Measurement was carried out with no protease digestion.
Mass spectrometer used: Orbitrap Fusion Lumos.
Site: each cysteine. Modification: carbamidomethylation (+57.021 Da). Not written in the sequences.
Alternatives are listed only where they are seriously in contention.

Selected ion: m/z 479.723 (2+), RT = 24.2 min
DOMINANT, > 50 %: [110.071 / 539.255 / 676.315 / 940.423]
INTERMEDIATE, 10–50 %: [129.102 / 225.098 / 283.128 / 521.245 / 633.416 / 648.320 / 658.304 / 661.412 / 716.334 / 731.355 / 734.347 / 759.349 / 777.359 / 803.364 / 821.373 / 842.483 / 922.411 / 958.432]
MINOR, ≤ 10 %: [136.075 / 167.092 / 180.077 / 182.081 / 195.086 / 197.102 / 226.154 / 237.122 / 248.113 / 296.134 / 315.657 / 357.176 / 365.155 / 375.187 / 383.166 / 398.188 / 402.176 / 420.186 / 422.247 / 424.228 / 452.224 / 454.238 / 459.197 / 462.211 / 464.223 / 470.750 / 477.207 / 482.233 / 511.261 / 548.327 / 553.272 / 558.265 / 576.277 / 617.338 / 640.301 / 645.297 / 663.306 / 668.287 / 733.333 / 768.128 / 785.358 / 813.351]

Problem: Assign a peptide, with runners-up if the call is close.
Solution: HSASVGHTY (confident, 99%)

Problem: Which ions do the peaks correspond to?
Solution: 110.071 (imm H), 676.315 (b7), 539.255 (b6), 777.359 (b8), 648.320 (a7), 803.364 (y8-H2O), 225.098 (b2), 958.432 (p), 821.373 (y8), 658.304 (b7-H2O), 521.245 (b6-H2O), 283.128 (y2), 759.349 (b8-H2O), 716.334 (y7-H2O), 734.347 (y7), 402.176 (y3-H2O), 182.081 (y1), 459.197 (y4-H2O), 511.261 (a6), 195.086 (internal GH), 464.223 (b5-H2O), 420.186 (y3), 477.207 (y4), 197.102 (a2), 482.233 (b5), 296.134 (b3), 576.277 (y5), 663.306 (y6), 558.265 (y5-H2O), 645.297 (y6-H2O), 167.092 (internal GH-CO), 454.238 (a5), 365.155 (b4-H2O), 136.075 (imm Y), 383.166 (b4)

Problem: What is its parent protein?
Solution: Very low-density lipoprotein receptor (VLDLR, P98155, Homo sapiens), residues 852 to 860.

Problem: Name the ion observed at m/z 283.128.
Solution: At m/z 283.128 the ion is y2, which denotes the last 2 residues (TY), charge 1+.